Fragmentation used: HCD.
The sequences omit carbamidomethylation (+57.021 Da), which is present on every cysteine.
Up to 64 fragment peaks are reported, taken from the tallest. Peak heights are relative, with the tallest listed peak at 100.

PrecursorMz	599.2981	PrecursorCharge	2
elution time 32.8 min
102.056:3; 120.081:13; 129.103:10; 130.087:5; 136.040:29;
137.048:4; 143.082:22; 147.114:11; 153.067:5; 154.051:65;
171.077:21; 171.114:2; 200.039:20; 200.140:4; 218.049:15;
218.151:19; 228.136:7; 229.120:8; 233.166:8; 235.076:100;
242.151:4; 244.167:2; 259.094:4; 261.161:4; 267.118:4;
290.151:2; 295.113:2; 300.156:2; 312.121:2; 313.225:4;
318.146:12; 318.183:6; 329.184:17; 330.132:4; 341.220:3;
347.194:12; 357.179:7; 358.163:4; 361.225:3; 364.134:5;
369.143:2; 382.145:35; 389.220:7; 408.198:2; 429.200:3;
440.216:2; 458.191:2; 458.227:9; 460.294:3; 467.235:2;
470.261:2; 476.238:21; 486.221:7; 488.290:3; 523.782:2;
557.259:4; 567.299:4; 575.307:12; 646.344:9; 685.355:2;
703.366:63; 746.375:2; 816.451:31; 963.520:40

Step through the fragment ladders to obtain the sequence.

The neutral mass of the precursor (m/z 599.2981, 2+) is 1196.582 Da.

y ladder, starting at 19.018 for water plus a proton, read from the C-terminus:
y1 147.114: +128.096 = K
y2 218.151: +71.037 = A
y3 347.194: +129.043 = E
y4 476.238: +129.044 = E
y5 575.307: +99.069 = V
y6 646.344: +71.037 = A
y7 703.366: +57.022 = G
y8 816.451: +113.085 = L/I
y9 963.520: +147.069 = F
Intact peptide (MH+) less the final y ion: 234.07 = a gap that fits M(+15.99) + S (order open)

From a start of one proton (1.007), the b ions read from the N-terminal end:
b2 235.076: +234.069 = a gap that fits M(+15.99) + S (order open)
b3 382.145: +147.069 = F

Result: <gap 234.069>FLGAVEEAK, incomplete where a mass is shown. Mass does not tell L from I, so L stands for either.

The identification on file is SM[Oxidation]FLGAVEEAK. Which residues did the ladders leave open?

SM[Oxidation] accounts for the 234.069 gap (calc. 234.067).
Peptide mass: 1196.575 Da (calculated).

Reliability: 99%
Matched peaks: 102.06: Imm-E | 120.08: Imm-F | 129.10: y1-H2O | 130.09: y1-NH3 | 147.11: y1 | 171.08: b2-CH4SO | 171.11: internal-LG | 200.14: y2-H2O | 218.15: y2 | 228.14: internal-GAV | 229.12: internal-VE | 233.17: internal-FL-CO | 235.08: b2 | 242.15: internal-LGA | 259.09: internal-EE | 261.16: internal-FL | 267.12: internal-M[Oxidation]F-CO | 295.11: internal-M[Oxidation]F | 300.16: internal-AVE | 312.12: internal-EEA-H2O | 318.15: b3-CH4SO | 318.18: internal-FLG | 329.18: y3-H2O | 330.13: internal-EEA | 341.22: internal-LGAV | 347.19: y3 | 357.18: internal-GAVE | 358.16: internal-VEE | 364.13: b3-H2O | 382.15: b3 | 389.22: internal-FLGA | 408.20: internal-M[Oxidation]FL | 429.20: internal-AVEE | 458.23: y4-H2O | 476.24: y4 | 567.30: precursor-CH4SO^2 | 575.31: y5 | 646.34: y6 | 685.36: y7-H2O | 703.37: y7 | 816.45: y8 | 963.52: y9